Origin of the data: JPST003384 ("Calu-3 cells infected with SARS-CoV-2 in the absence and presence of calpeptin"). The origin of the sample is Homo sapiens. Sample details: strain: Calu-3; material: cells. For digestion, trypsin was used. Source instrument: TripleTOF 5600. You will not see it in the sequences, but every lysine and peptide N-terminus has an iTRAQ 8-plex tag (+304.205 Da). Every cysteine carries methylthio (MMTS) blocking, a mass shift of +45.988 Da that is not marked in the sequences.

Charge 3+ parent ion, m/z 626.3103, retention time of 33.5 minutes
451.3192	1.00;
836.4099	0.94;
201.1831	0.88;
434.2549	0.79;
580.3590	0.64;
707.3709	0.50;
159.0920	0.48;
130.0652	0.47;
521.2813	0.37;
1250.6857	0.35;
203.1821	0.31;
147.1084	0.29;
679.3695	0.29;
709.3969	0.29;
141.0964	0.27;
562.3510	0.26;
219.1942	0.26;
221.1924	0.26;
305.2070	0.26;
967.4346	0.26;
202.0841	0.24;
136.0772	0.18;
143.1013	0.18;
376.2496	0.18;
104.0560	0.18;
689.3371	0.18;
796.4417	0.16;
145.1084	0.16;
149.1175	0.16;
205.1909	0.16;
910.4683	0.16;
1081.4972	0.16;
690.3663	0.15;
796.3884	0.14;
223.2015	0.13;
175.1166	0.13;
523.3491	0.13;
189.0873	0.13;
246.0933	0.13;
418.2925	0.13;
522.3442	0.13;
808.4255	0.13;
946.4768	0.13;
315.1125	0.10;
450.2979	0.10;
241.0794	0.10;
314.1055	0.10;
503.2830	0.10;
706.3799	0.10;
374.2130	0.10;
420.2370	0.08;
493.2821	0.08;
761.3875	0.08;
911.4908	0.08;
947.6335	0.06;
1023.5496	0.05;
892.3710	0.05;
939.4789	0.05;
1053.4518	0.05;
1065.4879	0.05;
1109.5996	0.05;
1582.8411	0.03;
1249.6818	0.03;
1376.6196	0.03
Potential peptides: {"ESWEMNSEEK": 0.99}
Modifications: only the fixed ones; Chemical formula: C66[13C]14H125N19[15N]2O28S; Calculated monoisotopic mass: 1875.9134 Da; Error: -2.3 ppm; Share of listed intensity explained: 47%; Bond coverage: 9 of 9; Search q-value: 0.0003; Residues the ladder does not order: none
Peak labels:
- y1, 451.3192
- y2, 580.3590
- y3, 709.3969
- y4, 796.4417
- y5, 910.4683
- b1, 434.2549
- b2, 521.2813
- b3, 707.3709
- b4, 836.4099
- b5, 967.4346
- b6, 1081.4972
- y2-18, 562.3510
- b2-18, 503.2830
- a3, 679.3695
- internal NS, 202.0841
- Imm-W, 159.0920